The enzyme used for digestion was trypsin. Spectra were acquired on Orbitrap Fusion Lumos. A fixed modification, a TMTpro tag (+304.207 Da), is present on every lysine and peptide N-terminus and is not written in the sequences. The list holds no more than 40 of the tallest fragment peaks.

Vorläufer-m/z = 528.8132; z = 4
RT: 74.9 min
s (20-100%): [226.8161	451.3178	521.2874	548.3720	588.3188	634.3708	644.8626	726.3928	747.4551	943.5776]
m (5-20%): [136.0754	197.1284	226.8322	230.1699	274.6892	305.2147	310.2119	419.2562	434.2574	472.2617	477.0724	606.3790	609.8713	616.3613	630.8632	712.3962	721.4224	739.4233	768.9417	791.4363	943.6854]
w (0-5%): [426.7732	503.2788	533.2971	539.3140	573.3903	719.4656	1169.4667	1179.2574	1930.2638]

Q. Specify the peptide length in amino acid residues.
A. 13 residues in total.

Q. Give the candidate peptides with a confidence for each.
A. NGVSDRLELYLPK, 0.99

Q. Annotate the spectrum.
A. imm Y (136.0754); y2(2+) (274.6892); whole tag (305.2147); b1 (419.2562); y1 (451.3178); y2 (548.3720); b8(2+) (588.3188); b9(2+) (644.8626); b10(2+) (726.3928)

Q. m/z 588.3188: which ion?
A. m/z 588.3188 is assigned as b8(2+), that is, the first 8 residues (NGVSDRLE), charge 2+.

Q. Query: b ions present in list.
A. b1, b8, b9 and b10.